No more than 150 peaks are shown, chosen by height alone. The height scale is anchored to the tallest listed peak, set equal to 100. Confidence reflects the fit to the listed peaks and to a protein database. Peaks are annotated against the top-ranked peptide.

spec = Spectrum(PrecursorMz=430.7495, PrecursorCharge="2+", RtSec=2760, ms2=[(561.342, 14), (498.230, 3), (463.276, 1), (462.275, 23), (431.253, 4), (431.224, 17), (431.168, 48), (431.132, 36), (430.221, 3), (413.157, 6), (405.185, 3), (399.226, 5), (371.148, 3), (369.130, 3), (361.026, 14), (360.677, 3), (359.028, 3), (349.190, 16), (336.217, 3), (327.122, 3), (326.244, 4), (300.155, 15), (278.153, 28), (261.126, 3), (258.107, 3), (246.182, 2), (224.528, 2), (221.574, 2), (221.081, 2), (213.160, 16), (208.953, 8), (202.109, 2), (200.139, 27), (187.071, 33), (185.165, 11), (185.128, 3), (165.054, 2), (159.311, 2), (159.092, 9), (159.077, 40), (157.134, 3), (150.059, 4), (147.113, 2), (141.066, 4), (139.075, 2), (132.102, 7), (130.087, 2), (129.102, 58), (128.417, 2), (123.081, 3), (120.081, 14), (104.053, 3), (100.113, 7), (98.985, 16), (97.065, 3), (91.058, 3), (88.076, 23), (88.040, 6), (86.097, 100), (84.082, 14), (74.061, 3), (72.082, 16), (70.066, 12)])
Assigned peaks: y1 (150.059); y2 (278.153); y3 (349.190); y4 (462.275); y5 (561.342); b2 (187.071); b3 (300.155); b4 (399.226); y2-NH3 (261.126); a1 (88.040); a2 (159.077); int AL-CO (157.134); int AL (185.128); int LV-CO (185.165); int AK (200.139); int LV (213.160); int LVL (326.244); Imm-V (72.082); Imm-K-NH3 (84.082); Imm-L/I (86.097); Imm-M (104.053); y4 M+1 (463.276)
Candidate peptides:
1. DALVLAKM, 0.98
Modifications: none
Formula: C38H69N9O11S
Mass error: +0.8 ppm
Bonds covered: 6 of 7
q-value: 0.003
Source protein: Glycylpeptide N-tetradecanoyltransferase 1 (NMT1, P30419)
Neutral mass: 859.484 Da
Residues the ladder does not order: D1-A2

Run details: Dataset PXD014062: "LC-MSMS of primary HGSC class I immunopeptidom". The sample under study is from Homo sapiens. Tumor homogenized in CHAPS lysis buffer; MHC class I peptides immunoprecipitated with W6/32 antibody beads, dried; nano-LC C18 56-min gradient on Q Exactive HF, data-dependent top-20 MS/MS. Sample conditions: material: ovarian tumor tissue; clinical group: high-grade serous ovarian carcinoma; extract: MHC class I immunoprecipitated peptides (W6/32). Measurement was carried out with no protease digestion. Mass spectrometer: Q Exactive HF.